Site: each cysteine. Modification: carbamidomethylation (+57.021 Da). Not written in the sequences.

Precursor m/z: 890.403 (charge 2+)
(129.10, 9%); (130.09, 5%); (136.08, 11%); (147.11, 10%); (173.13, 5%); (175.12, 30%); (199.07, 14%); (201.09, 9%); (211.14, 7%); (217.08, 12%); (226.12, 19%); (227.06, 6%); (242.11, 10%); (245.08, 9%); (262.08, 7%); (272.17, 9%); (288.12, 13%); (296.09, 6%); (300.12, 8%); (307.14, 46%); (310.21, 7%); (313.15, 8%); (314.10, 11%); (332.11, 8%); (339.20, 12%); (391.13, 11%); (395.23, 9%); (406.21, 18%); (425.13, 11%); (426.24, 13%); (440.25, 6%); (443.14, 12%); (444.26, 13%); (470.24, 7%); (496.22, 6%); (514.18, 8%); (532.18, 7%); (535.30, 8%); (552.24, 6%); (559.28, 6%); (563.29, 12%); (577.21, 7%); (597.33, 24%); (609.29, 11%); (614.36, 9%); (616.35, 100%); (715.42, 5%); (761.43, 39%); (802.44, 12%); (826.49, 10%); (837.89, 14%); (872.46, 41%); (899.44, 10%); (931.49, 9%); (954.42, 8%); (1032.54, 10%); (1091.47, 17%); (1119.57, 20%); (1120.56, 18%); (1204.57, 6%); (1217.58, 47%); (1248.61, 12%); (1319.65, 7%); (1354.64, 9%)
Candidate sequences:
1) EDSEAESTESVPLVCK (prob. 99%)
Modifications: only the fixed ones
Formula: C72H118N18O32S
Calculated monoisotopic mass: 1778.7880 Da
Explained intensity: 40%
Bond coverage: 13 of 15
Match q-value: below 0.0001
From protein: Metabotropic glycine receptor (Gpr158, Q8C419)
Position in protein: 863-878
Precursor neutral mass: 1778.791 Da
Order not shown by the fragments: E1-D2, P12-L13
Ion assignments: y1-18 129.10; y1-17 130.09; y1 147.11; a2 217.08; b2-18 227.06; b2 245.08; internal-SEA 288.12; y2 307.14; internal-VPL 310.21; b3-18 314.10; b3 332.11; y3 406.21; b4-18 443.14; internal-PLVC 470.24; b5-18 514.18; y5 616.35; y6 715.42; y7 802.44; y8 931.49; y9 1032.54; y10 1119.57; y11 1248.61; y12 1319.65

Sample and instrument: organism=Mus musculus. The sample: genotype: wild type. Digestion: trypsin. The fragmentation method was HCD, and the measurements were made on Q Exactive Plus.